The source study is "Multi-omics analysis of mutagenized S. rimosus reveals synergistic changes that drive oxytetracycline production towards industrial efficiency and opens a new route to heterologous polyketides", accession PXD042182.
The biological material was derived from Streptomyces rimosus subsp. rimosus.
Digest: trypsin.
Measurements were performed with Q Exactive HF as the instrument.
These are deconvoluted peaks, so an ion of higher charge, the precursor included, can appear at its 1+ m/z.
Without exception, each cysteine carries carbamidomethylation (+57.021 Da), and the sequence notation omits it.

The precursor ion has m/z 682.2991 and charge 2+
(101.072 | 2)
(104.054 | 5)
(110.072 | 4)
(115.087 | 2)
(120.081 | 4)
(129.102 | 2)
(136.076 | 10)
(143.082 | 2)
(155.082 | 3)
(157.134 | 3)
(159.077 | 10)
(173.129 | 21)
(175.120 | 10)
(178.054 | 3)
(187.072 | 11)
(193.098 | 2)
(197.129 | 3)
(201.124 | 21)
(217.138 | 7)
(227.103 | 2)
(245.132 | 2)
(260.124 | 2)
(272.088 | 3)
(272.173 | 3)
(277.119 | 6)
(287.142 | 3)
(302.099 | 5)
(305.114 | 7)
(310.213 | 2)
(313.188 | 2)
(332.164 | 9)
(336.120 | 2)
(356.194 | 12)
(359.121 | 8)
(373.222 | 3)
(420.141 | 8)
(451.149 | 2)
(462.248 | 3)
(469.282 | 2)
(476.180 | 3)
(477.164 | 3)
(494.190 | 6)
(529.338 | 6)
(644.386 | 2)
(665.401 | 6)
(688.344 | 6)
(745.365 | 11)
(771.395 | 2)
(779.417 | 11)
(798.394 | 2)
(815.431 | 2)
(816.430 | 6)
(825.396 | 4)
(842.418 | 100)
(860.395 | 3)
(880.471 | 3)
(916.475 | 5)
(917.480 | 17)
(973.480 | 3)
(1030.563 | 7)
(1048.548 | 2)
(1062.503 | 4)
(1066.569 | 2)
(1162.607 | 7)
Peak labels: 175.12 [y1 +R], 462.25 [y3 +TW], 688.34 [y5 +PE], 745.37 [y6 +G], 842.42 [y7 +P], 1062.50 [y9 +GY], 187.07 [b2 +DA], 302.10 [b3 +D], 359.12 [b4 +G], 825.40 [y7-NH3], 159.08 [a2], 155.08 [internal PG], 227.10 [internal PE], 336.12 [internal DGY], 136.08 [immonium Y]
Candidate: DADGYPGPETWR
How sure: high
Modified residues: none
Explained intensity: 43%
Bond coverage: 8 of 11
Protein match: NlpC/P60 domain-containing protein (SRIMR7_26005, A0ABY3Z630)
Residues: 423-434